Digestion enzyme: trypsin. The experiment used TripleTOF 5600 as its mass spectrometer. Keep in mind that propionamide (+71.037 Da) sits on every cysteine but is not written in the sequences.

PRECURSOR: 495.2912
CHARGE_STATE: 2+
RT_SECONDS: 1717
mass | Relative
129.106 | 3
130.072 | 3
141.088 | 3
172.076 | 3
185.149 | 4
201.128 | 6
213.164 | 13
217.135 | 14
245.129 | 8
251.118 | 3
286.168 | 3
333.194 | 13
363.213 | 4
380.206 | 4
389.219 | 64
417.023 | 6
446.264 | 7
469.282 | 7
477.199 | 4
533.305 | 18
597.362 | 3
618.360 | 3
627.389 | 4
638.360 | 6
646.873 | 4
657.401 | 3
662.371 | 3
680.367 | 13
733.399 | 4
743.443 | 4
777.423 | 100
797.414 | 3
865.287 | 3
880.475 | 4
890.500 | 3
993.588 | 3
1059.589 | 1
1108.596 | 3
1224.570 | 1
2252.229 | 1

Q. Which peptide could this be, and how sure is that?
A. VLPFSIGTR, 99%

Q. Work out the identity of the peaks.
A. 213.164 b2, 217.135 int PF-28, 245.129 int PF, 333.194 y3, 380.206 y7-18^2, 389.219 y7^2, 446.264 y4, 533.305 y5, 657.401 b6, 662.371 y6-18, 680.367 y6, 777.423 y7, 890.500 y8

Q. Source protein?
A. Collagen type VI alpha 3 chain (A0A8C4H2E7), residues 968 to 976; it is shared, with other genes numbering 2.

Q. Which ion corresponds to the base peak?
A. The annotation at m/z 777.423 is y7, which stands for the last 7 residues (PFSIGTR), charge 1+.